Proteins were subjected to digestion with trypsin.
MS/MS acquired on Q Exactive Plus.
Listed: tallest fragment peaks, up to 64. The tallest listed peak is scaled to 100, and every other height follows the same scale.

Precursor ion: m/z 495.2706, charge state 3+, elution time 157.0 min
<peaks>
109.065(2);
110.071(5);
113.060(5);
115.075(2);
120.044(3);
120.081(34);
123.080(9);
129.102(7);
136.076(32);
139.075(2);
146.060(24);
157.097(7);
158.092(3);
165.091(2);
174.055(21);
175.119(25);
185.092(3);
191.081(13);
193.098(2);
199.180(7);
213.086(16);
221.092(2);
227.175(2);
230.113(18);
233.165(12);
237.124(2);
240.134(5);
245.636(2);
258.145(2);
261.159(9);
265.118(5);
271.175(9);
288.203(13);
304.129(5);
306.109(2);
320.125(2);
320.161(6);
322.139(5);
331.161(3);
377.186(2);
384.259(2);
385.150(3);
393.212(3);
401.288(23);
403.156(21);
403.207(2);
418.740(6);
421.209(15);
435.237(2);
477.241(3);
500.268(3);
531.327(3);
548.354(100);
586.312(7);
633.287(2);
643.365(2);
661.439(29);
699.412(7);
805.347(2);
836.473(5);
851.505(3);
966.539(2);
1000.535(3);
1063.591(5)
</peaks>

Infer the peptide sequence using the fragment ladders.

The precursor's neutral mass is 1482.790 Da, given m/z 495.2706 and charge 3+.

y series, C-terminal residue first, counted from water plus a proton (19.018):
y1 175.119: +156.101 = R
y2 288.203: +113.084 = L/I
y3 401.288: +113.085 = L/I
y4 548.354: +147.066 = F
y5 661.439: +113.085 = L/I
y6 851.505: +190.066 = W(+3.99)
y7 966.539: +115.034 = D
y8 1063.591: +97.052 = P
Interval from the last y ion to the full peptide (MH+): 420.21 = an unresolved gap

In the b series, reading runs from the N-terminus and begins at a proton (1.007):
b(n) 157.097: +156.090 = a gap (could be R, or G + V, in either order)
b(n) 320.161: +163.064 = Y
b(n) 421.209: +101.048 = T
b(n) 633.287: +212.078 = a gap (could be D + P, in either order)

From these steps alone: {156.090}YTPDW[Trp->Kynurenin]LFLLR. L stands for leucine or isoleucine, which have the same mass.

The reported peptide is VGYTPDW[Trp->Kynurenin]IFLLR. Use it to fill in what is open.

- VG: calculated 156.090, observed 156.090
The whole peptide comes to 1482.787 Da, against 1482.790 measured.

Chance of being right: 0.90
Fragment assignments:
ion	m/z
imm(F)	120.081
a2	129.102
imm(Y)	136.076
b2	157.097
y1-NH3	158.092
y1	175.119
int. PD-CO	185.092
int. GY-CO	193.098
int. LL-CO	199.180
int. PD	213.086
int. GY	221.092
int. LL	227.175
int. IF-CO	233.165
int. YT-CO	237.124
int. IF	261.159
int. YT	265.118
y2-NH3	271.175
y2	288.203
int. GYT-H2O	304.129
int. DW[Trp->Kynurenin]	306.109
b3	320.161
int. GYT	322.139
y3-NH3	384.259
a4	393.212
y3	401.288
b4	421.209
y4-NH3	531.327
y4	548.354
b6	633.287
y5	661.439
b7-H2O	805.347
y6	851.505
y7	966.539
y8	1063.591